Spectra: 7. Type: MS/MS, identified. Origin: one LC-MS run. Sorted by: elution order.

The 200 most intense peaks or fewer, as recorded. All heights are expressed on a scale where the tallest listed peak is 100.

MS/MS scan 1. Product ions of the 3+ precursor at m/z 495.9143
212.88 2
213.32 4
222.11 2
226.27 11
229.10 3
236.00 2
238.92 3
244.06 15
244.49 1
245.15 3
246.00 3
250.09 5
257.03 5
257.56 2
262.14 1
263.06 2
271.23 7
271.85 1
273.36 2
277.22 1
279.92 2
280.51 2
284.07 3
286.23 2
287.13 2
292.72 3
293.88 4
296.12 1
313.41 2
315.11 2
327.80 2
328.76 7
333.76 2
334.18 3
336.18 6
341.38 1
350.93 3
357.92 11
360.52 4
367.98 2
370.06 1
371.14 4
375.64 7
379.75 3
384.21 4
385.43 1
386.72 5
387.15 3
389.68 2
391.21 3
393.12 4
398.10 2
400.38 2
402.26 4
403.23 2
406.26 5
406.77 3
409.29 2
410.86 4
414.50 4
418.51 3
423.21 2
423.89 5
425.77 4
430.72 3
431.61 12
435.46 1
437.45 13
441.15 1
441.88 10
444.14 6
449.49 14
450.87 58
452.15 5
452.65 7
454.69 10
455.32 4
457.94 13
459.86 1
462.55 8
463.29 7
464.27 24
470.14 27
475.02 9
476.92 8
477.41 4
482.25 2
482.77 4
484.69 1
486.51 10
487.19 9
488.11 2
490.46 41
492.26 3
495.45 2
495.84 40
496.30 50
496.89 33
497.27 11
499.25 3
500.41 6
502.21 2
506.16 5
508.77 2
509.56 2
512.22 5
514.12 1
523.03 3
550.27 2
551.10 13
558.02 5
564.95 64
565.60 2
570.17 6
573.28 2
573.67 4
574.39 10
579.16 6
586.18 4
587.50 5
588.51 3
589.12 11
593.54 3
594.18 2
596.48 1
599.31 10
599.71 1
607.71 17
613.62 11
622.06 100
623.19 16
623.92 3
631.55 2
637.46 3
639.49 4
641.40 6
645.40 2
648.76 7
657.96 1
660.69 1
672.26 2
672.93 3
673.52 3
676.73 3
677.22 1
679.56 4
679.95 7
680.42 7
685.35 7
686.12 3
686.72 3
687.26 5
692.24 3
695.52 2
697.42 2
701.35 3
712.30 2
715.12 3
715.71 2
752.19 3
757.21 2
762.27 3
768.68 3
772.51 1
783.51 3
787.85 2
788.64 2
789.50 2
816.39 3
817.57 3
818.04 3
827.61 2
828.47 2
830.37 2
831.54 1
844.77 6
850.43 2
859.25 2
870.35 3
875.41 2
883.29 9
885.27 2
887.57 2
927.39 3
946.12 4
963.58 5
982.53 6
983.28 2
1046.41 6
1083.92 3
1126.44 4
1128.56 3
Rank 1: VRERDEDVENPK 99%
Explained intensity: 28%
Ions assigned: 244.06 y2, 487.19 y4, 701.35 y6, 551.10 y9++, 450.87 b7++, 1128.56 b9, 564.95 b9++, 622.06 b10++, 226.27 y2-H2O, 470.14 y4-NH3, 464.27 y8-H2O++, 488.11 y4 isotope

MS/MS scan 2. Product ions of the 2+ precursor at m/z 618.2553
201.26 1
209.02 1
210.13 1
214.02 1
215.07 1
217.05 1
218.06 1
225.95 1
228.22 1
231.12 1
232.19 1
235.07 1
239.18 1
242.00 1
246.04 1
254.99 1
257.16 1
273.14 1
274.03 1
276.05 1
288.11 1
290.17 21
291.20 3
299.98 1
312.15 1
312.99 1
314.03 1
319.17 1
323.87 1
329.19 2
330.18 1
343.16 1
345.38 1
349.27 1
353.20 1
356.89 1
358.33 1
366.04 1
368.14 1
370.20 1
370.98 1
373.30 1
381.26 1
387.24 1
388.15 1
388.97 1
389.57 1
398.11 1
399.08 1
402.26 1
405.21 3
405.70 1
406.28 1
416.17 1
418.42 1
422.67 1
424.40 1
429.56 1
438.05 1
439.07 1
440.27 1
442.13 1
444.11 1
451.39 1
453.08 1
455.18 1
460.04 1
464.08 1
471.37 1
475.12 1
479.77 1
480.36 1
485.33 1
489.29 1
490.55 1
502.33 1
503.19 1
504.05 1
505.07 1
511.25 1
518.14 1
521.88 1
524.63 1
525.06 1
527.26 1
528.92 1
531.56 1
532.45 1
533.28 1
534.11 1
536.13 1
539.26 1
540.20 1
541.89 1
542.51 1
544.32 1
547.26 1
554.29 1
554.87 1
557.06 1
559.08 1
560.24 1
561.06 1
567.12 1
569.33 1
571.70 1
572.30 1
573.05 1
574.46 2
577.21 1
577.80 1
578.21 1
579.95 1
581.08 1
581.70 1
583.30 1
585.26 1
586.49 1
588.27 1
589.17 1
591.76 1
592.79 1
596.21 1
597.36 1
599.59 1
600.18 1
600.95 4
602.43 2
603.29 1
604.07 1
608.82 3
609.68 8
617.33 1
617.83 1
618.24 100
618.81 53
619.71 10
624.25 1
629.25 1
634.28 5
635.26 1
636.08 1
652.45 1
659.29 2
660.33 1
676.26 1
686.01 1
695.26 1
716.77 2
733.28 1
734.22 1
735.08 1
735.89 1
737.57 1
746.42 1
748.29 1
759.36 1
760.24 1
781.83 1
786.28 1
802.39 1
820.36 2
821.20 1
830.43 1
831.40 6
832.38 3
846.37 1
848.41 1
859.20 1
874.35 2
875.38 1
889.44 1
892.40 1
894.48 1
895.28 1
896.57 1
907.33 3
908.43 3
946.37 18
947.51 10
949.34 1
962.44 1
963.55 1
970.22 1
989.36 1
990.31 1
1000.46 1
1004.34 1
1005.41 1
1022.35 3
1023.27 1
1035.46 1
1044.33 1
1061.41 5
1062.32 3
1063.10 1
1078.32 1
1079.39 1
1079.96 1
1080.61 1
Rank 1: GRDSWGGDDDR 99%
Explained intensity: 28%
Ions assigned: 290.17 y2, 405.21 y3, 577.21 y5, 634.28 y6, 820.36 y7, 907.33 y8, 1022.35 y9, 329.19 b3, 416.17 b4, 602.43 b5, 659.29 b6, 831.40 b8, 946.37 b9, 1061.41 b10, 312.15 b3-NH3, 585.26 b5-NH3, 609.68 prec-H2O++, 603.29 b5 isotope, 635.26 y6 isotope, 660.33 b6 isotope, 821.20 y7 isotope, 832.38 b8 isotope, 947.51 b9 isotope, 1023.27 y9 isotope, 1062.32 b10 isotope

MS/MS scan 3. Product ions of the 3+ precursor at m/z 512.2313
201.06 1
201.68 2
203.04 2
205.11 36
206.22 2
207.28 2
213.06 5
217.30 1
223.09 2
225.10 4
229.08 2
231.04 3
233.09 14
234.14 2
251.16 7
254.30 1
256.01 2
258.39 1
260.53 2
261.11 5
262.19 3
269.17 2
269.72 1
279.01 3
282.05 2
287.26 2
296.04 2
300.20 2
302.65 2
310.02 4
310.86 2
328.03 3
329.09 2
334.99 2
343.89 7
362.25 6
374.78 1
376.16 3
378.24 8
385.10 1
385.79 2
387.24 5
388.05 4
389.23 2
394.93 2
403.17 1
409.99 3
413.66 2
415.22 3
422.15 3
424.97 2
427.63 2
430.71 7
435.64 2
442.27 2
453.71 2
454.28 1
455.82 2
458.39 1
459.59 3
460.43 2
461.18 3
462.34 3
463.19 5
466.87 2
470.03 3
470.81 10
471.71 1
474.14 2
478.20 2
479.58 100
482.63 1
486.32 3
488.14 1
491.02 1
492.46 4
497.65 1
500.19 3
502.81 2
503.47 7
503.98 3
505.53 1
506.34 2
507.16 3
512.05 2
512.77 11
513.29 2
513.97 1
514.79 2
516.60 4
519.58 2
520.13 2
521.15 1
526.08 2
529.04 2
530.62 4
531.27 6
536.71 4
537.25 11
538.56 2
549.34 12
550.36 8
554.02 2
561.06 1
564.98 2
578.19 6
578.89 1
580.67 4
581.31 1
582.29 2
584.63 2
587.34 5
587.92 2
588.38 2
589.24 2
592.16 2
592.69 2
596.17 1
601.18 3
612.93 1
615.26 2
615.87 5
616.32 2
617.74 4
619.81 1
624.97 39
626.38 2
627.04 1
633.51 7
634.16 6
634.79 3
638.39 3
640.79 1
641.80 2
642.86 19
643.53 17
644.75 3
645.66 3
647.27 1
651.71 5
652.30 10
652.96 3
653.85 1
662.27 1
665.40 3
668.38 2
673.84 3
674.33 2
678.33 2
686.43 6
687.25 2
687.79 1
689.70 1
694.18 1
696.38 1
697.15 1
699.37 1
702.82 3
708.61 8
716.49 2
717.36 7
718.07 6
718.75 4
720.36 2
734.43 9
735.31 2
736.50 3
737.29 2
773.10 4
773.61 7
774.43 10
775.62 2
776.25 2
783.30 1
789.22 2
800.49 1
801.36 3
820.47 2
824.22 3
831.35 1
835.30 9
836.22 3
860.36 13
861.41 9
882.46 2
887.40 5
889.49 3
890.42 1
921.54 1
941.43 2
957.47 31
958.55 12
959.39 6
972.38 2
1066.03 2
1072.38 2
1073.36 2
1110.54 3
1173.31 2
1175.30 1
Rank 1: TMETDPSSHSSLSR 99%
Explained intensity: 35%
Ions assigned: 549.34 y5, 686.43 y6, 387.24 y7++, 860.36 y8, 430.71 y8++, 957.47 y9, 479.58 y9++, 717.36 y13++, 233.09 b2, 463.19 b4, 578.19 b5, 531.27 y5-H2O, 668.38 y6-H2O, 642.86 y12-H2O++, 205.11 a2, 537.25 b10++ or y10++, 687.25 y6 isotope, 861.41 y8 isotope, 958.55 y9 isotope

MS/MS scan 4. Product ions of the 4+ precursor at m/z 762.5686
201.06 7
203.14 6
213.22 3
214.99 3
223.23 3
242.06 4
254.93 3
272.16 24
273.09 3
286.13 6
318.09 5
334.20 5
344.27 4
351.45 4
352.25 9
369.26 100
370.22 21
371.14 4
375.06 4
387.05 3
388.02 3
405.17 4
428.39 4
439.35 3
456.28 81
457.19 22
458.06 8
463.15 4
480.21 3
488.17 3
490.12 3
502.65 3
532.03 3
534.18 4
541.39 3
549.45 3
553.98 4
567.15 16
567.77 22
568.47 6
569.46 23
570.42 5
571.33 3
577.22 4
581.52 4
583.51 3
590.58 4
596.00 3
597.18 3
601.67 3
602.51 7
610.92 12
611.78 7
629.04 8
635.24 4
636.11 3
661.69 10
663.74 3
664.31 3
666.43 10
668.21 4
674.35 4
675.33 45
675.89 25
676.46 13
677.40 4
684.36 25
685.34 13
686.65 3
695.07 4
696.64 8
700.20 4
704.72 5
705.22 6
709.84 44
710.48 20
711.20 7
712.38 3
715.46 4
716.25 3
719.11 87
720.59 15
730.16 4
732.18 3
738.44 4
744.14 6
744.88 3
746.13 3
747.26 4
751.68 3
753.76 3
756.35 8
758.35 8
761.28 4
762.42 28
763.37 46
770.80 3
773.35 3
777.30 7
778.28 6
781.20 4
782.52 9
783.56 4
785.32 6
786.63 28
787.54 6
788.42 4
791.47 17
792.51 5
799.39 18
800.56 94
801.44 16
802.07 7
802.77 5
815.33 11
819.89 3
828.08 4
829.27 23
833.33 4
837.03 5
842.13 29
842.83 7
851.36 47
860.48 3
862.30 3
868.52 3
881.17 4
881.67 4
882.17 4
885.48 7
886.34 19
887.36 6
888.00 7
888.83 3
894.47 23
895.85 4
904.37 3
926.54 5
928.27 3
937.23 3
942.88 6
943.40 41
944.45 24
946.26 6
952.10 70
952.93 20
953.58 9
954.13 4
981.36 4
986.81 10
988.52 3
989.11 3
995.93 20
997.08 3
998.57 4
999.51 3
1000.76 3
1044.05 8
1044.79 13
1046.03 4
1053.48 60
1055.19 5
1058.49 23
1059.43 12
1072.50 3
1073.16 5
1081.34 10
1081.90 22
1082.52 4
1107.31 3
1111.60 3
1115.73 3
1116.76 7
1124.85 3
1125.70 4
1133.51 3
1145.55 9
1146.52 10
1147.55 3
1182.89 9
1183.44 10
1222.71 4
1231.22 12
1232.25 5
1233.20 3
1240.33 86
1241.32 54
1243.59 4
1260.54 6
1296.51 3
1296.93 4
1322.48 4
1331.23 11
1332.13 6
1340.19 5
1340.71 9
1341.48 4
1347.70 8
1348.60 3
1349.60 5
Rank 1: RRDESESGSESESYTSDSDGSDDLSPPR 99%
Explained intensity: 45%
Ions assigned: 272.16 y2, 369.26 y3, 456.28 y4, 569.46 y5, 684.36 y6, 799.39 y7, 943.40 y9, 1058.49 y10, 1145.55 y11, 1260.54 y12, 1347.70 y13, 773.35 b6, 860.48 b7, 1133.51 b10, 610.92 b11++, 1349.60 b12, 675.33 b12++, 719.11 b13++, 800.56 b14++, 894.47 b16++, 952.10 b17++, 1081.90 b20++, 1240.33 b23++, 352.25 y3-NH3, 756.35 b6-NH3, 791.47 b14-H2O++, 1044.05 b19-H2O++, 1331.23 b25-H2O++, 666.43 y6-H2O or b12-H2O++, 758.35 prec-H2O++++, 370.22 y3 isotope, 457.19 y4 isotope, 570.42 y5 isotope, 685.34 y6 isotope, 944.45 y9 isotope, 1059.43 y10 isotope, 1348.60 y13 isotope

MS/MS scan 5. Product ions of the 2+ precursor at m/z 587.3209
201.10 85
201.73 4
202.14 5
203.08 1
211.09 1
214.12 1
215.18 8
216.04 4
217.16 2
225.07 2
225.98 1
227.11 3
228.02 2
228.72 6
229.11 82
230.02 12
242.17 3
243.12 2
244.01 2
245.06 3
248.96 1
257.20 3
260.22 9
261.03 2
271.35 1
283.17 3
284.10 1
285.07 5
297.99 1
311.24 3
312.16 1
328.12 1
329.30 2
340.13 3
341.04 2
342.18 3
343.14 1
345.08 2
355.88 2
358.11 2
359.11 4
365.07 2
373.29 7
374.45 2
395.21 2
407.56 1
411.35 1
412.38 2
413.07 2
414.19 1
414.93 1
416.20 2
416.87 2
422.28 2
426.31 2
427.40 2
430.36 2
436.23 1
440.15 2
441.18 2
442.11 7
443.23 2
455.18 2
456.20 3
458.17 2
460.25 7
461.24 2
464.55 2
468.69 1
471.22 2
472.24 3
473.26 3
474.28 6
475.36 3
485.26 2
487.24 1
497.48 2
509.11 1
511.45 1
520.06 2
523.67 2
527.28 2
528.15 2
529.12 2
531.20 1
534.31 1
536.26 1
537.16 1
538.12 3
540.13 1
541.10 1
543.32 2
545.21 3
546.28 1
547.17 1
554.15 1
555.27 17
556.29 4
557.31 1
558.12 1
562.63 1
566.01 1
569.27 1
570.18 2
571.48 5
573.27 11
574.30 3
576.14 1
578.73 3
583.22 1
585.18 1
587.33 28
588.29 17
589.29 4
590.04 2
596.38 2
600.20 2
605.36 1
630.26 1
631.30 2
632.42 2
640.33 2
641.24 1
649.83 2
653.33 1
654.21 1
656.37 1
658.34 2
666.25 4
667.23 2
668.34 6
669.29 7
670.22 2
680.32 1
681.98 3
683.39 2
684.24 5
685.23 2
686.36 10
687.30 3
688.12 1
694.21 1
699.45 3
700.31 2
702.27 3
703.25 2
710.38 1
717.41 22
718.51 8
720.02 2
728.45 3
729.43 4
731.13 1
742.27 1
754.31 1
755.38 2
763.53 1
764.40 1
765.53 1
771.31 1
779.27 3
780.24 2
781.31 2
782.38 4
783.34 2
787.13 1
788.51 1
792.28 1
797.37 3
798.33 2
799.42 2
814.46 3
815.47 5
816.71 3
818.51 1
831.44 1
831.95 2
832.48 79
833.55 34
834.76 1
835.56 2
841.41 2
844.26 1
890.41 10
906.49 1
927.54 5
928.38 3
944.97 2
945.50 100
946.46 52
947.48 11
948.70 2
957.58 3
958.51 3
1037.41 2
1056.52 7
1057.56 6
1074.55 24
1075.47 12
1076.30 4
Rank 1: VEIDENTILK 99%
Explained intensity: 53%
Ions assigned: 260.22 y2, 373.29 y3, 474.28 y4, 717.41 y6, 832.48 y7, 945.50 y8, 1074.55 y9, 229.11 b2, 342.18 b3, 242.17 y2-H2O, 699.45 y6-H2O, 814.46 y7-H2O, 927.54 y8-H2O, 1056.52 y9-H2O, 201.10 a2, 374.45 y3 isotope, 718.51 y6 isotope, 833.55 y7 isotope, 928.38 y8-H2O isotope, 946.46 y8 isotope, 1075.47 y9 isotope

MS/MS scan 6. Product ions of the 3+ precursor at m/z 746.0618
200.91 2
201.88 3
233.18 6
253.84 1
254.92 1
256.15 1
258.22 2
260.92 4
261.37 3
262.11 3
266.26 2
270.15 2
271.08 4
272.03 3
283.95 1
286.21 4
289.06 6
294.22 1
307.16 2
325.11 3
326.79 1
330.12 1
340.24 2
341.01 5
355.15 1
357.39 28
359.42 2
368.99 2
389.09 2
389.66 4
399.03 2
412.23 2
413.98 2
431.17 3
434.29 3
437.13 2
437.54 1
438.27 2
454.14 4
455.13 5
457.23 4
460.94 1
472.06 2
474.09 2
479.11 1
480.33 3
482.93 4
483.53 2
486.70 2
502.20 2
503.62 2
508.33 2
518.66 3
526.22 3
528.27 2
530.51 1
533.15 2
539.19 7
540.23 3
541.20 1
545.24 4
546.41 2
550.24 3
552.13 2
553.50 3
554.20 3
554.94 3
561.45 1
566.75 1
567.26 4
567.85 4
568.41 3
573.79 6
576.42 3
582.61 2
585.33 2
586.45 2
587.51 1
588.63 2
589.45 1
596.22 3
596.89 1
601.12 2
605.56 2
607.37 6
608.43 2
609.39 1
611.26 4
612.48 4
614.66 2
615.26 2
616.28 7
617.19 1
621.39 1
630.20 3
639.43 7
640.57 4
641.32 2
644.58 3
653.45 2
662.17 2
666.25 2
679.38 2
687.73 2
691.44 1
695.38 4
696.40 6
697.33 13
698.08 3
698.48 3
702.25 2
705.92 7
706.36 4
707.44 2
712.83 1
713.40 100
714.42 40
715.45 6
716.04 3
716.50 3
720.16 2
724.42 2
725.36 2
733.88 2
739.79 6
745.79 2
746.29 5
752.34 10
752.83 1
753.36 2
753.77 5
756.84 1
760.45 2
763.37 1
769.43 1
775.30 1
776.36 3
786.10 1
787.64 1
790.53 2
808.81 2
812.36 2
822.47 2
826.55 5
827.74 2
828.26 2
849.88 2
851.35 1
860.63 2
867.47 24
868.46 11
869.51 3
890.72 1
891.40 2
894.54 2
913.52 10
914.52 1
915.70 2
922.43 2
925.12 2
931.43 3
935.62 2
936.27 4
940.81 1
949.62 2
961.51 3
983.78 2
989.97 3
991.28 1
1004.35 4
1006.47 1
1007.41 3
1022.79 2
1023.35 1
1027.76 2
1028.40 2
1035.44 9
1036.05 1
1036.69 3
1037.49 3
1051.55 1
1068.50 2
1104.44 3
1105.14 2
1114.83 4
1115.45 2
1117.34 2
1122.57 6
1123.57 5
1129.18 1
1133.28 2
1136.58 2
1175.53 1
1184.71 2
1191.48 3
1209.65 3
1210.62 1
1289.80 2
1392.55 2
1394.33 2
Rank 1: FLQLHLDPASSNSLPANGNIK 99%
Explained intensity: 39%
Ions assigned: 431.17 y4, 545.24 y5, 616.28 y6, 713.40 y7, 357.39 y7++, 826.55 y8, 913.52 y9, 639.43 b5, 752.34 b6, 867.47 b7, 1035.44 b9, 1122.57 b10, 1209.65 b11, 233.18 a2, 546.41 y5 isotope, 617.19 y6 isotope, 714.42 y7 isotope, 827.74 y8 isotope, 868.46 b7 isotope, 914.52 y9 isotope, 1123.57 b10 isotope, 1210.62 b11 isotope

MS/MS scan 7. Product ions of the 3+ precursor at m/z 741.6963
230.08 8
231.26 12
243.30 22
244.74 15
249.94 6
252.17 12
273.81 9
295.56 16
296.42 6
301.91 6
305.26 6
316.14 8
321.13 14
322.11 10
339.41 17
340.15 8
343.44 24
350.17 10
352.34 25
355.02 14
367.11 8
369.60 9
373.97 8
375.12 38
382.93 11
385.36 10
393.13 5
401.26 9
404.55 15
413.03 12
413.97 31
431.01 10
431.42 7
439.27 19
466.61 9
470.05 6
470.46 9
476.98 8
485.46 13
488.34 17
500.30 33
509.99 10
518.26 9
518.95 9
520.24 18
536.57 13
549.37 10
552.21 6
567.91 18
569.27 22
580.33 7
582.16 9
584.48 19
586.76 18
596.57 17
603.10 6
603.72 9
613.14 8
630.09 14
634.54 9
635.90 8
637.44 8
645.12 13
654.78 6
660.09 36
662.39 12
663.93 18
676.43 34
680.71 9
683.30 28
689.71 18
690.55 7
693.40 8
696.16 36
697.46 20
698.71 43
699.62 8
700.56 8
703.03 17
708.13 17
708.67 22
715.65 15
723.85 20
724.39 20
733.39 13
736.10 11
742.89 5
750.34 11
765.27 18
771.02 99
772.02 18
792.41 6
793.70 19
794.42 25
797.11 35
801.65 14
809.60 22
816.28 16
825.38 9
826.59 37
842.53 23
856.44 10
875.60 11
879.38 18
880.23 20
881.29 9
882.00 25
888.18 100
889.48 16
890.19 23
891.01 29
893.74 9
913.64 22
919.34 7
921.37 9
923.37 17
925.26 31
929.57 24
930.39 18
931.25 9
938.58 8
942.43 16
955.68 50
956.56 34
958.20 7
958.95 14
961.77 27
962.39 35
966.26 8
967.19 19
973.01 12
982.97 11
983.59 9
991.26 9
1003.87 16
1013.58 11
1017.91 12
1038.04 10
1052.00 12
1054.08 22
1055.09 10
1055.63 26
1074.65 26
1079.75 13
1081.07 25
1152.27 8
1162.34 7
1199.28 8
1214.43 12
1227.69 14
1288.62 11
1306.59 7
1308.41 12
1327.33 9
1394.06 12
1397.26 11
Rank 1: EATM[Oxidation]SFFSDHVEQPLLSIR 99%
Explained intensity: 23%
Ions assigned: 375.12 y3, 488.34 y4, 698.71 y6, 826.59 y7, 413.97 y7++, 955.68 y8, 596.57 y10++, 1306.59 y11, 697.46 y12++, 771.02 y13++, 888.18 y15++, 961.77 y16++, 683.30 b6, 925.26 b16++, 518.26 b5-H2O, 956.56 y8 isotope

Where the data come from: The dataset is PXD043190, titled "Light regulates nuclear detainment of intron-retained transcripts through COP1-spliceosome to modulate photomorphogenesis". The sample was obtained from Arabidopsis thaliana. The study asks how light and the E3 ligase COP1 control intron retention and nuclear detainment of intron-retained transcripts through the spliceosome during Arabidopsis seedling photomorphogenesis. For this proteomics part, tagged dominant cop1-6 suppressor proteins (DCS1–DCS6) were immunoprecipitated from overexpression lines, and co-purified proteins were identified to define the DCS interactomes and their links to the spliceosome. Conditions of this sample: genotype: DCS6 overexpression (YFP tag); treatment: immunoprecipitation bait DCS6 (YFP tag). The protease used was trypsin. Setup: Orbitrap Fusion, HCD. Fragment m/z values are accurate only to about 0.5.